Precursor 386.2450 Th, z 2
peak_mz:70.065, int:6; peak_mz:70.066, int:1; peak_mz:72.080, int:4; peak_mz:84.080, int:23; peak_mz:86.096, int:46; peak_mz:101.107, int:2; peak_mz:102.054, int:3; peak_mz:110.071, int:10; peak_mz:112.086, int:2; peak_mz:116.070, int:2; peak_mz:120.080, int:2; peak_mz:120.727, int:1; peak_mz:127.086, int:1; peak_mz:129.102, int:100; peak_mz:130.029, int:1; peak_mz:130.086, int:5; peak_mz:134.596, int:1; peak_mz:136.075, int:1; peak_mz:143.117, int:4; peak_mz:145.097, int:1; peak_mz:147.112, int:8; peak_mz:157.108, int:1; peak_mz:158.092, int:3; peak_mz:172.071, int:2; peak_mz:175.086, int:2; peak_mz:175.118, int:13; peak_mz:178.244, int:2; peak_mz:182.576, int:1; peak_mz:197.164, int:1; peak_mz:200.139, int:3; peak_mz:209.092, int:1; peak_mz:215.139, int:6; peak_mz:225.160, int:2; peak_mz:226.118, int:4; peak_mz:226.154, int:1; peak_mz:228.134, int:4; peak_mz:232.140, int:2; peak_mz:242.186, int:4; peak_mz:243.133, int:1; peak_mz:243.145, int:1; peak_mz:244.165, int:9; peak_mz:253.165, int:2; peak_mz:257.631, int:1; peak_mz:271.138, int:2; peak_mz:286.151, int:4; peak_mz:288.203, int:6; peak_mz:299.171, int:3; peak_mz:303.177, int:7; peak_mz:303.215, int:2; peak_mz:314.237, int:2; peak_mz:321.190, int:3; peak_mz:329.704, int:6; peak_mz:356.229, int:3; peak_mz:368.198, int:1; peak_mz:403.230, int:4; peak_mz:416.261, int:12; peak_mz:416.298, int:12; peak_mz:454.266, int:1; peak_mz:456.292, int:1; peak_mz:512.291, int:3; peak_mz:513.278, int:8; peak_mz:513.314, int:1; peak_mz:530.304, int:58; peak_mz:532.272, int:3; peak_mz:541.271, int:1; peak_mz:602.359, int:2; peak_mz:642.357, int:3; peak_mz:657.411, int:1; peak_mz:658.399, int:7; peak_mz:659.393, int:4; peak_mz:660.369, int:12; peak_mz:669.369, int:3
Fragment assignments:
y(1) +R	175.118
y(2) +G	232.140
y(3) +A	303.177
y(4) +L	416.261
y(5) +N	530.304
y(6) +K	658.399
y(6)^2	329.704
b(2) +LK	242.186
b(3) +N	356.229
y(1)-H2O	157.108
y(1)-NH3	158.092
y(3)-NH3	286.151
y(5)-NH3	513.278
y(6)-NH3^2	321.190
b(2)-NH3	225.160
b(4)-H2O^2	226.154
internal NLA	299.171
K-NH3 immonium	84.080
L/I immonium	86.096
K immonium	101.107
R-NH3 immonium	112.086
Hits:
#1 LKNLAGR, 0.99
Modified residues: none; Calculated mass: 770.4763 Da; Explained intensity: 45%; Cleavages seen: 6 of 6; Order not shown by the fragments: none

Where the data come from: This sample is of Prevotella intermedia ATCC 25611 = DSM 20706 origin. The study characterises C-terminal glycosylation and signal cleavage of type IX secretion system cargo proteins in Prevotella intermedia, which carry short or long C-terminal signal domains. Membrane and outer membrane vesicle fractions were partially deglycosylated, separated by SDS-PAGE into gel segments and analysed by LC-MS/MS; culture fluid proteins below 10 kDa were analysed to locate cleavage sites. Anaerobic culture 24 h; membrane, vesicle and culture fluid fractions; partial TFMS deglycosylation; SDS-PAGE into 12 gel segments, in-gel trypsin digestion; nanoLC-MS/MS on Orbitrap Fusion Lumos with FAIMS (-25/-45 V), HCD and targeted CID. The sample: strain: ATCC 25611; medium: brain-heart infusion and tryptic soy broth with hemin, vitamin K and cysteine; time: 24 h growth. The protease used was trypsin. Instrument for these spectra: Orbitrap Fusion Lumos.